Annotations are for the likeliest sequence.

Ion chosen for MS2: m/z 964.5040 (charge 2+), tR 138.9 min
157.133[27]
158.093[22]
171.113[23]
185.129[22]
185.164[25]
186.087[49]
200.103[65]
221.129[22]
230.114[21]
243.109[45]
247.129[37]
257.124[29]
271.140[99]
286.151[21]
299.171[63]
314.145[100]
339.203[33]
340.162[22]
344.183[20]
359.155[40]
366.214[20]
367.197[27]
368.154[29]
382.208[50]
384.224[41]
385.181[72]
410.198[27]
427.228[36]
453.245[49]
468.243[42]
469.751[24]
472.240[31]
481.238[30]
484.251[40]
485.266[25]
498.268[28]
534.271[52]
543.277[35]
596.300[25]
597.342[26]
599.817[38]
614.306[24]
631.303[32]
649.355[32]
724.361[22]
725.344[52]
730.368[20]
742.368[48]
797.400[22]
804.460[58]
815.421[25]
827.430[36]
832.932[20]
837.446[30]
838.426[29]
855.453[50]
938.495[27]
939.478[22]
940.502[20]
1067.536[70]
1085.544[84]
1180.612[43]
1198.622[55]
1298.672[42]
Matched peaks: 157.133 -> int AI-CO, 158.093 -> int AN-CO, 171.113 -> int VA, 185.129 -> int AI, 186.087 -> int AN, 200.103 -> b2, 230.114 -> int TQ, 243.109 -> int GAN, 247.129 -> y2, 257.124 -> int ANA, 271.140 -> b3, 299.171 -> int NAL, 314.145 -> int AGAN, 344.183 -> int EIT, 359.155 -> int TQE, 366.214 -> b4-H2O, 367.197 -> b4-NH3, 384.224 -> b4, 468.243 -> b5-NH3, 472.240 -> int ITQE, 485.266 -> b5, 596.300 -> b6-NH3, 631.303 -> y7, 724.361 -> b7-H2O, 725.344 -> b7-NH3, 730.368 -> y8, 742.368 -> b7, 837.446 -> b8-H2O, 838.426 -> b8-NH3, 855.453 -> b8, 938.495 -> b9-H2O, 939.478 -> b9-NH3, 1067.536 -> b10-H2O, 1085.544 -> b10, 1180.612 -> b11-H2O, 1198.622 -> b11
Peptide call: QAAITQEITEIVAGANALD, very high
Formula: C82H138N22O31; Error: +1.9 ppm; Intensity explained: 61%; Cleavages seen: 10 of 18; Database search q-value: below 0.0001; Taxon: Streptococcus mutans; Precursor neutral mass: 1926.993 Da; Stretches of unproven order: Q1-A2, Q6-E7, T9-E10, A13-A17, L18-D19

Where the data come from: Sample organism: Streptococcus mutans serotype C. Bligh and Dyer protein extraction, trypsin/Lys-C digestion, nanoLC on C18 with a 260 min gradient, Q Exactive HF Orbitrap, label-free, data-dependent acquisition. Sample conditions: material: cytoplasmic membrane; medium: Terleckyj defined medium; genotype: srtA deletion. Protease: trypsin. Spectrometer: Q Exactive HF.